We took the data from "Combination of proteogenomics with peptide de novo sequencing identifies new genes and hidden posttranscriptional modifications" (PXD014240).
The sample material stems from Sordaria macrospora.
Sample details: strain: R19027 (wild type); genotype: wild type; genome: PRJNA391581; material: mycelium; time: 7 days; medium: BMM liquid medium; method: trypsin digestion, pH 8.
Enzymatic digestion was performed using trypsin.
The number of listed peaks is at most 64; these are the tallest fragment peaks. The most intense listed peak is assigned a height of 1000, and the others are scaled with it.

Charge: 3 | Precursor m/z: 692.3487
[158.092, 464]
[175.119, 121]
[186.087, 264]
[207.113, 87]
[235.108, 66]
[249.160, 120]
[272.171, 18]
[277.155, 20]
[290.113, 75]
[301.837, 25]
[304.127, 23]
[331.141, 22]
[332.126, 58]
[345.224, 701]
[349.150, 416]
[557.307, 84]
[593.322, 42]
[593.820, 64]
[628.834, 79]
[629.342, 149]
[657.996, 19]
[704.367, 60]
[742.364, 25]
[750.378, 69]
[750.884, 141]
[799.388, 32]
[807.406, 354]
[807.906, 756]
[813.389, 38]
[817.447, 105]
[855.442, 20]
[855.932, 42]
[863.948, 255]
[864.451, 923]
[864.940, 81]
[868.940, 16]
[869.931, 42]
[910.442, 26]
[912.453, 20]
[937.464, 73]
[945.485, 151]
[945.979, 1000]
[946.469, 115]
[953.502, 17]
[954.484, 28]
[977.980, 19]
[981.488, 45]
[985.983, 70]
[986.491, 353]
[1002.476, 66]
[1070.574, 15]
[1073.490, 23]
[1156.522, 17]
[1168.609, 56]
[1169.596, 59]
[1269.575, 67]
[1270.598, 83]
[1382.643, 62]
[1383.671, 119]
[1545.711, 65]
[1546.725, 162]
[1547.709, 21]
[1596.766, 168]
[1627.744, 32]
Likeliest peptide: NAYINNEAPRDIFPDGIR (99%)
Modified residues: none; Calculated monoisotopic mass: 2074.0232 Da; Error: +0.5 ppm; Explained intensity: 45%; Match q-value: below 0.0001; From protein: TauD/TfdA-like domain-containing protein (SMACR_02737, A0A8S9A6P8); Residues: 20-37; Neutral mass: 2074.024 Da; Order taken from the database: N1-A2, N6-E7, P9-D11, P14-D15, G16-I17
Explained peaks: a2 (158.092); y1 (175.119); b2 (186.087); int. AY-CO (207.113); int. AY (235.108); int. YI-CO (249.160); int. YI (277.155); b3-H2O (331.141); b3-NH3 (332.126); y3 (345.224); b3 (349.150); y5 (557.307); y10++ (593.322); y11++ (628.834); int. PRDIF (629.342); y6 (704.367); y13++ (750.378); b14-H2O++ (799.388); y14++ (807.406); y7 (817.447); y15-NH3++ (855.442); y15++ (863.948); y16++ (945.485); y9-H2O (1070.574); y10-NH3 (1168.609); y14-NH3 (1596.766)